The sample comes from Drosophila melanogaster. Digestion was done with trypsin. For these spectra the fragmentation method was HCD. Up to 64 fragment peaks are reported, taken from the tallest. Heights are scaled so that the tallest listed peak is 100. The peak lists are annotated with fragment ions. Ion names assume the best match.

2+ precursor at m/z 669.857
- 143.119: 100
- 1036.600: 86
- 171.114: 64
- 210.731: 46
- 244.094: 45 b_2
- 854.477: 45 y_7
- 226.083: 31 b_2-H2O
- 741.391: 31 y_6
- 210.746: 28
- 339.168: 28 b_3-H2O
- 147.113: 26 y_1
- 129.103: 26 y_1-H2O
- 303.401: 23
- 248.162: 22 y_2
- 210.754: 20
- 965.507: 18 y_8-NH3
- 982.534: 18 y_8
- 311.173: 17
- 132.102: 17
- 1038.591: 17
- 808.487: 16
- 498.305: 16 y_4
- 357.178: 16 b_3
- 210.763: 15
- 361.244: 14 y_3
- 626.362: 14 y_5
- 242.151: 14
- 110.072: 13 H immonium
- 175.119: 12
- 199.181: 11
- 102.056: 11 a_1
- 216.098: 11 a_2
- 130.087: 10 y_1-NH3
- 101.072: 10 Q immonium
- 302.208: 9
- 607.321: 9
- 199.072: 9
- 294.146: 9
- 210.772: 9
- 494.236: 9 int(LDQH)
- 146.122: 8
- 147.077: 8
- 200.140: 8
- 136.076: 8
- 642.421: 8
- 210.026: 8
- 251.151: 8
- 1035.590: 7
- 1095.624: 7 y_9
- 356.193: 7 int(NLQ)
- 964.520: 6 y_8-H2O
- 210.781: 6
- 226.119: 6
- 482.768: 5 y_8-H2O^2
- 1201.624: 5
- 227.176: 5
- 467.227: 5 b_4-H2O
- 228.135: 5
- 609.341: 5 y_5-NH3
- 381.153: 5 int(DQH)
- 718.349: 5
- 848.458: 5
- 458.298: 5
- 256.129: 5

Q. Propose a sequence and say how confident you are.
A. ENLQLDQHLTK - 0.99

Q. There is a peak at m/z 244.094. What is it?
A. The m/z 244.094 peak is b_2, meaning the first 2 residues (EN), charge 1+.